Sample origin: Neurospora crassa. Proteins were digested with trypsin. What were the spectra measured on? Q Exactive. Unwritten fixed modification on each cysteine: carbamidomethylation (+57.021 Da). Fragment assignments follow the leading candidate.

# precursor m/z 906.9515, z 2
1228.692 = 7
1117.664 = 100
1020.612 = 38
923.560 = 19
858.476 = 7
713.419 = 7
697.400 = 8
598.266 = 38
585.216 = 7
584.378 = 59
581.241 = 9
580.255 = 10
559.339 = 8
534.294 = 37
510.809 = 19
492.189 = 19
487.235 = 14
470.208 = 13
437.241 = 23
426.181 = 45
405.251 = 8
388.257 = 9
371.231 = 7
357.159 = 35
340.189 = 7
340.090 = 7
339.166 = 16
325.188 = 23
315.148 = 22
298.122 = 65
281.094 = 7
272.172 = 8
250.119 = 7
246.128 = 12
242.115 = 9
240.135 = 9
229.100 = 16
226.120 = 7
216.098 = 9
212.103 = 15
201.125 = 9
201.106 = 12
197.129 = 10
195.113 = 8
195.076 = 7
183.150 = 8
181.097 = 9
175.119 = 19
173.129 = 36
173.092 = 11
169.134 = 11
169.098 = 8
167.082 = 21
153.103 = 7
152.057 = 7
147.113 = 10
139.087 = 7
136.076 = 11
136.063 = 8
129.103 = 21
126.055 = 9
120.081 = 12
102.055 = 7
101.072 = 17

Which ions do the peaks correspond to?
- y1, 147.113
- y3, 388.257
- y5, 584.378
- y6, 713.419
- y8, 923.560
- y9, 1020.612
- y9++, 510.809
- y10, 1117.664
- y10++, 559.339
- b2, 173.092
- b3, 340.090
- y1-H2O, 129.103
- y3-NH3, 371.231
- y11-NH3, 1228.692
- b3-H3PO4, 242.115
- b4-H3PO4, 339.166
- b5-H3PO4, 470.208
- b6-H3PO4, 598.266
- int. PVQ, 325.188
- int. PLE, 340.189
- int. PMQ, 357.159
- int. PPPL, 405.251
- int. PPLE, 437.241
- int. PPPLE, 534.294
- imm Q, 101.072
- imm E, 102.055

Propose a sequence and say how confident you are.
TAS[+79.9663]PMQPPPLEPVQLK (confidence 0.98)

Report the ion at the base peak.
mz=1117.664; ion=y10; description=the last 10 residues (PPPLEPVQLK), charge 1+